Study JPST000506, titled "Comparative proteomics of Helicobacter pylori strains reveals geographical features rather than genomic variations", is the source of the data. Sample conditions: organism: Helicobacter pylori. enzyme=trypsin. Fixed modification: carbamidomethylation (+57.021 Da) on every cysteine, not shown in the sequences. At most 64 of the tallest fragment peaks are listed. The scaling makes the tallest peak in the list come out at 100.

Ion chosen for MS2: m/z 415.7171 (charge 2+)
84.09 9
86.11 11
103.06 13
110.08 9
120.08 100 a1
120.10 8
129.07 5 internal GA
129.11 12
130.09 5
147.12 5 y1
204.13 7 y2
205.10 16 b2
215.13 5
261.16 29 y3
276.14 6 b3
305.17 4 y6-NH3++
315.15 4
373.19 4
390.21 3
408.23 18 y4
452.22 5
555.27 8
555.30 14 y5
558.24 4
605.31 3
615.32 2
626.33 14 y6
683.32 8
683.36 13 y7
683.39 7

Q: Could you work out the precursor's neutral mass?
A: Result 829.420 Da; calc: (m/z − 1.00728) × 2.

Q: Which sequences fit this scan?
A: FGAFFGGK (99%)

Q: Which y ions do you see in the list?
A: y1, y2, y3, y4, y5, y6 and y7.

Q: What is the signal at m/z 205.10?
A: Ion b2 is the peak at m/z 205.10: the first 2 residues (FG), charge 1+.

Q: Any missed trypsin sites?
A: Zero missed sites.